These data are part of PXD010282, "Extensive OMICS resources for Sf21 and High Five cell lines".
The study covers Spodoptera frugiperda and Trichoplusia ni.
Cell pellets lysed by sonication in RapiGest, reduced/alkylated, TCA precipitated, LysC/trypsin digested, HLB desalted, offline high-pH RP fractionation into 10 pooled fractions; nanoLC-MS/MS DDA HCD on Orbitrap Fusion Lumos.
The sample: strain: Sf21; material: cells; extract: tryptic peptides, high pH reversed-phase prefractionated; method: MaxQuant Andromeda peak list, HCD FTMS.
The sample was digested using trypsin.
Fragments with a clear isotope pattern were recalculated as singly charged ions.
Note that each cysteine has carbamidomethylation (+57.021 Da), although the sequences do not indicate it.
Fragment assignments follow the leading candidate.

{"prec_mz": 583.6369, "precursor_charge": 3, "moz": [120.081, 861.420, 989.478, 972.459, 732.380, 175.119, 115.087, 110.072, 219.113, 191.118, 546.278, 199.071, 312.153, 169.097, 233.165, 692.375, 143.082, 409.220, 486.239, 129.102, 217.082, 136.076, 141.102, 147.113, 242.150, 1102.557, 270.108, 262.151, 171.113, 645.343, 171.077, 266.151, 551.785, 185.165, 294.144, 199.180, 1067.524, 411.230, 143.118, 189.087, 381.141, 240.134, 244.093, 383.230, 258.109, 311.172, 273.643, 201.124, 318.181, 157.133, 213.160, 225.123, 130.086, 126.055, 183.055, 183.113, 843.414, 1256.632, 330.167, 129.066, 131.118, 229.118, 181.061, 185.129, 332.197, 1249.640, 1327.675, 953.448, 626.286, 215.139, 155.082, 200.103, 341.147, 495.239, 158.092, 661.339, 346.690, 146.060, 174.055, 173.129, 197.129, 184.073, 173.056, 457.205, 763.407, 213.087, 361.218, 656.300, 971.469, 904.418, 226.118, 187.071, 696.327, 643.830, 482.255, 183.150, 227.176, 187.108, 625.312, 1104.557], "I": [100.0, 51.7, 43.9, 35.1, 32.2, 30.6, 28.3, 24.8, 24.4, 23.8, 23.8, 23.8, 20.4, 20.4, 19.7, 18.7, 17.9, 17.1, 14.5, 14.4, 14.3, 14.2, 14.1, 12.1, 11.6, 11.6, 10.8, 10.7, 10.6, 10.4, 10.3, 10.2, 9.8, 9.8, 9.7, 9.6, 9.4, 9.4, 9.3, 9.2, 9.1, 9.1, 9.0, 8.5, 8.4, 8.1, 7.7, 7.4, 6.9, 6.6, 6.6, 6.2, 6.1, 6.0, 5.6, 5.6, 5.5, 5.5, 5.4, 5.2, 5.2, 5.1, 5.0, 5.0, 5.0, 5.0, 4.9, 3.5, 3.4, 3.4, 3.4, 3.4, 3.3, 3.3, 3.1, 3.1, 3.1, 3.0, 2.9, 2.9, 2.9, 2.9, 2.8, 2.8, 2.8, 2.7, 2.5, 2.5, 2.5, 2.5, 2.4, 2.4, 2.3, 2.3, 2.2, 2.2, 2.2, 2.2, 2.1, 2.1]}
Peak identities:
  110.07 imm. H
  120.08 imm. F
  143.12 int VA-CO
  158.09 y1-NH3
  169.10 int SV-H2O
  171.11 int VA
  173.13 int SI-CO
  175.12 y1
  183.11 int SI-H2O
  185.17 int IV-CO
  187.11 int SV
  189.09 a2
  191.12 int AF-CO
  199.07 b2-H2O
  201.12 int SI
  213.16 int IV
  217.08 b2
  219.11 int AF
  242.15 int LQ
  258.11 int QE
  262.15 y2
  273.64 y4^2
  312.15 b3-H2O
  318.18 int VAF
  330.17 b3
  332.20 int AFL
  409.22 y3
  411.23 b4-H2O
  482.26 b5-H2O
  486.24 y8-H2O^2
  495.24 y8^2
  546.28 y4
  551.79 y9^2
  625.31 y10^2
  645.34 y5
  732.38 y6
  843.41 y7-H2O
  861.42 y7
  971.47 y8-H2O
  972.46 y8-NH3
  989.48 y8
  1102.56 y9
  1104.56 b10
  1249.64 y10
Candidate: ESIVAFLQESVHFSR, 0.99
Modifications: none
Bonds covered: 12 of 14
Precursor neutral mass: 1747.889 Da
Order not fixed by the main ion series: E1-S2, V4-A5